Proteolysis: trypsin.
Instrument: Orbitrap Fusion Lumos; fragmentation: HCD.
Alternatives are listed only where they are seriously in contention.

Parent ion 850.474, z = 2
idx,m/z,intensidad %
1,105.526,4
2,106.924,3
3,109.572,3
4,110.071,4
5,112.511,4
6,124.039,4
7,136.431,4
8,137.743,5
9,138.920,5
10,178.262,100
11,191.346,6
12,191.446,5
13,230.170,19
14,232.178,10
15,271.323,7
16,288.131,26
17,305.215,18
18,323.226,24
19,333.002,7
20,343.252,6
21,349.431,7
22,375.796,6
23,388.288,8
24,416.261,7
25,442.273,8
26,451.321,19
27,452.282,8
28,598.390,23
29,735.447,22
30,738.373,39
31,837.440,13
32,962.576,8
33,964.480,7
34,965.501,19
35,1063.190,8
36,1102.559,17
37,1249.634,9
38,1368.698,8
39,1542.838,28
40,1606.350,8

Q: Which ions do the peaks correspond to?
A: y1 = 451.321, y2 = 598.390, y3 = 735.447, y5 = 962.576, b1 = 452.282, b4 = 738.373, b5 = 837.440, b6 = 965.501, b7 = 1102.559, b8 = 1249.634, imm. H = 110.071, cleaved tag = 305.215

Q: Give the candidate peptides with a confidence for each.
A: (tmtpro)-FGNDVQHFK(tmtpro) [99%]

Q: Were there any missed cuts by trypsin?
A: Zero missed sites.